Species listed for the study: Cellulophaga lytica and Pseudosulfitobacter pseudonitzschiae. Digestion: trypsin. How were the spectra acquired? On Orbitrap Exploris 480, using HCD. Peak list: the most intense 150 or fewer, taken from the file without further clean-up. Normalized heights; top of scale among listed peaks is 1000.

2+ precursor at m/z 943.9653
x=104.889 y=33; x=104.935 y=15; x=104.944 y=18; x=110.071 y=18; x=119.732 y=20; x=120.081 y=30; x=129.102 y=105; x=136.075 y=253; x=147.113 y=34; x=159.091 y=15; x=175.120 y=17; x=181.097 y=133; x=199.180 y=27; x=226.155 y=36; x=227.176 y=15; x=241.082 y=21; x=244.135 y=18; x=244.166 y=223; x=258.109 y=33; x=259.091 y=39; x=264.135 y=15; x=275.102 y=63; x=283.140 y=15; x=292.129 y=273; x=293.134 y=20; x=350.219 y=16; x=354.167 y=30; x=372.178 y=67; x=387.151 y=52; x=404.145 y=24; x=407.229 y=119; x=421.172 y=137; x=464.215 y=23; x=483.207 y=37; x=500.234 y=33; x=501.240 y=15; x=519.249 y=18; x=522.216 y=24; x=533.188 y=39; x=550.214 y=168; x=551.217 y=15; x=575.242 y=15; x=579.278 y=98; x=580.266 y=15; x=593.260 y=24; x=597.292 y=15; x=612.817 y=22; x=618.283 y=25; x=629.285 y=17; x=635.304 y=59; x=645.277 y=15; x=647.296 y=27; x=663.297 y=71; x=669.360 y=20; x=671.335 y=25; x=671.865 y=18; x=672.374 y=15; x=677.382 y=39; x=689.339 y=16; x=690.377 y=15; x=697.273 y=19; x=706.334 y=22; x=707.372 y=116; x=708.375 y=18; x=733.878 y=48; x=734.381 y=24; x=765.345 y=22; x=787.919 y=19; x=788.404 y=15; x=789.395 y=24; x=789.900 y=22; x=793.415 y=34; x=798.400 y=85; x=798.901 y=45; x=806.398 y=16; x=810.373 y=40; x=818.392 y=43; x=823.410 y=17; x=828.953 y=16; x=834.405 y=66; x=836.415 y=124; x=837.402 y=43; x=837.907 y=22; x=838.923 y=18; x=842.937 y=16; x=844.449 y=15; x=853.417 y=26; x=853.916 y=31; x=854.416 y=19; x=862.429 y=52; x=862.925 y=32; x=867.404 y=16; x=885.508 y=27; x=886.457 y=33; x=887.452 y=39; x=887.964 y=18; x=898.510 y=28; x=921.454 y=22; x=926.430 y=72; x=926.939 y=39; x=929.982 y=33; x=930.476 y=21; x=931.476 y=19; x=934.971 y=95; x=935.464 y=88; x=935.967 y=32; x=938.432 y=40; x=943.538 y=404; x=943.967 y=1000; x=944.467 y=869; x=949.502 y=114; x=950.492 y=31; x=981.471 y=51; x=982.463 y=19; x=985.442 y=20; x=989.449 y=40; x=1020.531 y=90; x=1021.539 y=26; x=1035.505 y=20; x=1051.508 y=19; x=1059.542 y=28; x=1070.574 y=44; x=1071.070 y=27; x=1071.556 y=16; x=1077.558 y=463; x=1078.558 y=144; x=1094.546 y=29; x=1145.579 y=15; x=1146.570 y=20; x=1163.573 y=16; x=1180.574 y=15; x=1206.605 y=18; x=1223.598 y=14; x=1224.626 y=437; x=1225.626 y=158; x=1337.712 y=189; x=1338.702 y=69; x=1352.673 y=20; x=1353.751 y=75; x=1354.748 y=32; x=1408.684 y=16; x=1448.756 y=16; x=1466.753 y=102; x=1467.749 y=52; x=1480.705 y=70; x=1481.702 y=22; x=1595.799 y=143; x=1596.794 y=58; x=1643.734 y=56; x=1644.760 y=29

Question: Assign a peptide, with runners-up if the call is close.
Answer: YQEELFGAIEKGDYPK (confident)

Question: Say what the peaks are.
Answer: F immonium (120.081) | y1-H2O (129.102) | Y immonium (136.075) | y1 (147.113) | y2-H2O (226.155) | internal EE-H2O (241.082) | y2 (244.166) | internal QE (258.109) | internal EE (259.091) | a2 (264.135) | b2-NH3 (275.102) | b2 (292.129) | b2 isotope (293.134) | internal EEL-H2O (354.167) | internal EEL (372.178) | internal QEE (387.151) | b3-NH3 (404.145) | y3 (407.229) | b3 (421.172) | internal KGDY (464.215) | internal QEEL (500.234) | internal QEEL isotope (501.240) | internal EELF (519.249) | a4 (522.216) | b4-NH3 (533.188) | b4 (550.214) | b4 isotope (551.217) | y5 (579.278) | y11++ (612.817) | a5 (635.304) | b5 (663.297) | y12++ (669.360) | y6 (707.372) | y6 isotope (708.375) | y13++ (733.878) | y13++ isotope (734.381) | y14-H2O++ (789.395) | y14-H2O++ isotope (789.900) | y14++ (798.400) | y14++ isotope (798.901) | b6 (810.373) | y7 (836.415) | y15-NH3++ (853.916) | y15-NH3++ isotope (854.416) | y15++ (862.429) | y15++ isotope (862.925) | b8 (938.432) | precursor++ (943.967) | precursor++ isotope (944.467) | y8 (949.502) | y9 (1020.531) | y9 isotope (1021.539) | b9 (1051.508) | y10-H2O (1059.542) | y10 (1077.558) | y10 isotope (1078.558) | y11-H2O (1206.605) | y11 (1224.626) | y11 isotope (1225.626) | y12 (1337.712) | y13 (1466.753) | y13 isotope (1467.749) | b13 (1480.705) | b13 isotope (1481.702) | y14 (1595.799) | y14 isotope (1596.794)

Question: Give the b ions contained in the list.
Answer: b2, b3, b4, b5, b6, b8, b9 and b13.

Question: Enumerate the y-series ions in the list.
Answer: y1, y2, y3, y5, y6, y7, y8, y9, y10, y11, y12, y13, y14 and y15.

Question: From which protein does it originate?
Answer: catalase (Celly_3031, F0RDA6, Cellulophaga lytica), residues 240 to 255.